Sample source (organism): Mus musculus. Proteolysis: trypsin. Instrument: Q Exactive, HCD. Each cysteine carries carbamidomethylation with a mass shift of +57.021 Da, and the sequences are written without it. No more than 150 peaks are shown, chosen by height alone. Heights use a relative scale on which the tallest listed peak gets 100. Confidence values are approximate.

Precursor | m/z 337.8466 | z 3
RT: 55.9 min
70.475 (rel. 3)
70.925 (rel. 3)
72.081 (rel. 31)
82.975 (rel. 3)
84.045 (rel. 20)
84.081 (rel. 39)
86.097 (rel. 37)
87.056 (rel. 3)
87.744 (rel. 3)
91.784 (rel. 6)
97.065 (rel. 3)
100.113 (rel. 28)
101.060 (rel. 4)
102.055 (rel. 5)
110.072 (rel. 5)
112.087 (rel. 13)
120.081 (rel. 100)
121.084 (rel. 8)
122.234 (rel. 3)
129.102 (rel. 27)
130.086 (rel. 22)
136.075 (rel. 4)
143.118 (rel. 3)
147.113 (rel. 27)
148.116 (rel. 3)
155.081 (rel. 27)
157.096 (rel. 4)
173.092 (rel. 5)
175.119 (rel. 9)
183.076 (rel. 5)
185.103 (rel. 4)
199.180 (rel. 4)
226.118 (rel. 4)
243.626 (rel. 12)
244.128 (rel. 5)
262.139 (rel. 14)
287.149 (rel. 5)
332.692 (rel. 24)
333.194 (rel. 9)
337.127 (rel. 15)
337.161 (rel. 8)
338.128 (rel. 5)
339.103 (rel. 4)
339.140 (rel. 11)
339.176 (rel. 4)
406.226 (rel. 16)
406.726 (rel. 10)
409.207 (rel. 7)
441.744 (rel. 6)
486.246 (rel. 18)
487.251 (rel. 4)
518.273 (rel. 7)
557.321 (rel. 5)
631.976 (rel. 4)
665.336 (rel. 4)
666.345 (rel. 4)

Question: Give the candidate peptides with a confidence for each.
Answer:
  EAFRVFDK [near certain]

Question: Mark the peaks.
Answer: [(147.113, "y1"), (262.139, "y2"), (409.207, "y3"), (332.692, "y5++"), (406.226, "y6++"), (441.744, "y7++"), (129.102, "y1-H2O"), (130.086, "y1-NH3"), (244.128, "y2-H2O"), (183.076, "b2-H2O"), (486.246, "b4-H2O"), (243.626, "b4-H2O++"), (102.055, "a1"), (173.092, "a2"), (518.273, "int. RVFD"), (72.081, "immonium V"), (84.045, "immonium E-H2O"), (84.081, "immonium K-NH3"), (112.087, "immonium R-NH3"), (120.081, "immonium F"), (121.084, "immonium F M+1"), (148.116, "y1 M+1"), (333.194, "y5++ M+1"), (406.726, "y6++ M+1"), (487.251, "b4-H2O M+1")]